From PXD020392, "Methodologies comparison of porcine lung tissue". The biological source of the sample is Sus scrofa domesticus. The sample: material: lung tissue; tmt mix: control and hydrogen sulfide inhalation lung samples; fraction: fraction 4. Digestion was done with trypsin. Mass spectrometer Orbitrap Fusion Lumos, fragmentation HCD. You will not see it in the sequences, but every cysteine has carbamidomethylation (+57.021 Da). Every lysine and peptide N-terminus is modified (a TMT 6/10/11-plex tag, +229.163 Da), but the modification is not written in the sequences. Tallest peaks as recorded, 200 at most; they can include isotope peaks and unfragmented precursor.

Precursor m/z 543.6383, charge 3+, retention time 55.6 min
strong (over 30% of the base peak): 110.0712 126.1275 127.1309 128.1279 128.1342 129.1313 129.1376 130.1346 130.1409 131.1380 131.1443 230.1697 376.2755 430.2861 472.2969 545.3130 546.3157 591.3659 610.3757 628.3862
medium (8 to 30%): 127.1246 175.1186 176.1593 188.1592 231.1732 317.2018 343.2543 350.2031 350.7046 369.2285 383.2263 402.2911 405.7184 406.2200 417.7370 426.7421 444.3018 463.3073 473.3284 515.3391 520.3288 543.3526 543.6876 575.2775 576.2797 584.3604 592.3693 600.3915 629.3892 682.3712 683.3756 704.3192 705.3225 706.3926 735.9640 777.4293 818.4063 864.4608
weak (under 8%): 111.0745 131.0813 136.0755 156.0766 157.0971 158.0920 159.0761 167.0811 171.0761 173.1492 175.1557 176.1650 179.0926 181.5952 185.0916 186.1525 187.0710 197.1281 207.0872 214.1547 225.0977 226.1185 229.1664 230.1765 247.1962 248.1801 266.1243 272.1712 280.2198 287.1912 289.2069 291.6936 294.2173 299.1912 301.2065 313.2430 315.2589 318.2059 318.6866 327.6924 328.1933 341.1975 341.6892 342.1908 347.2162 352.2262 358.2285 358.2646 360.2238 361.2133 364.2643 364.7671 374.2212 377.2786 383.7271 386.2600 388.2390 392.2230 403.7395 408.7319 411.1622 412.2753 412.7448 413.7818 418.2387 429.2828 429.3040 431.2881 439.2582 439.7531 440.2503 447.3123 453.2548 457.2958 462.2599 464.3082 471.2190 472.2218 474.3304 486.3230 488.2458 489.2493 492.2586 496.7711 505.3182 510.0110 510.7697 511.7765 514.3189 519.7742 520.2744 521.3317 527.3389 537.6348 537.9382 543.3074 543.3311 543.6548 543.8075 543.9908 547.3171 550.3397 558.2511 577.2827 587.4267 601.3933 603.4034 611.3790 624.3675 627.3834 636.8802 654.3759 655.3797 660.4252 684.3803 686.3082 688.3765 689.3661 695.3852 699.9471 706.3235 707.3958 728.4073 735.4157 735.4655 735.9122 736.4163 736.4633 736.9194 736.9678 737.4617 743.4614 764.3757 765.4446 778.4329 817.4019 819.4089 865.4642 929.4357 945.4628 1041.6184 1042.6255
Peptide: SLPTHSADAGSK
How sure: confident, 99%
Formula: C64[13C]8H119N17[15N]2O23
Theoretical neutral mass: 1627.8935 Da
Precursor error: -0.3 ppm
Bonds covered: 11 of 11
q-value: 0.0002
Neutral mass: 1627.893 Da
Residues whose order the peaks leave open: none
What each peak is: 110.07 is H immonium | 111.07 is H immonium isotope | 126.13 is reporter ion | 127.12 is reporter ion | 127.13 is reporter ion | 128.13 is reporter ion | 128.13 is reporter ion | 129.13 is reporter ion | 129.14 is reporter ion | 130.13 is reporter ion | 130.14 is reporter ion | 131.08 is SA-CO internal | 131.14 is reporter ion | 131.14 is reporter ion | 159.08 is SA internal | 187.07 is AD internal | 207.09 is HS-H2O internal | 225.10 is HS internal | 230.17 is intact tag | 231.17 is intact tag isotope | 289.21 is a1 | 317.20 is b1 | 318.21 is b1 isotope | 358.26 is y1-H2O | 374.22 is b5-H2O 2+ | 376.28 is y1 | 377.28 is y1 isotope | 383.23 is b5 2+ | 383.73 is b5 2+ isotope | 402.29 is a2 | 411.16 is HSAD internal | 412.28 is b2-H2O | 417.74 is b6-H2O 2+ | 418.24 is b6-H2O 2+ isotope | 426.74 is b6 2+ | 430.29 is b2 | 431.29 is b2 isotope | 453.25 is b7-H2O 2+ | 462.26 is b7 2+ | 463.31 is y2 | 464.31 is y2 isotope | 492.26 is y8-H2O 2+ | 510.77 is b8-H2O 2+ | 519.77 is b8 2+ | 520.27 is b8 2+ isotope | 520.33 is y3 | 521.33 is y3 isotope | 527.34 is b3 | 537.63 is parent-H2O 3+ | 591.37 is y4 | 592.37 is y4 isotope | 600.39 is a4 | 601.39 is a4 isotope | 610.38 is b4-H2O | 611.38 is b4-H2O isotope | 628.39 is b4 | 629.39 is b4 isotope | 688.38 is y5-H2O | 689.37 is y5-NH3 | 706.39 is y5 | 707.40 is y5 isotope | 765.44 is b5 | 777.43 is y6 | 778.43 is y6 isotope | 864.46 is y7 | 865.46 is y7 isotope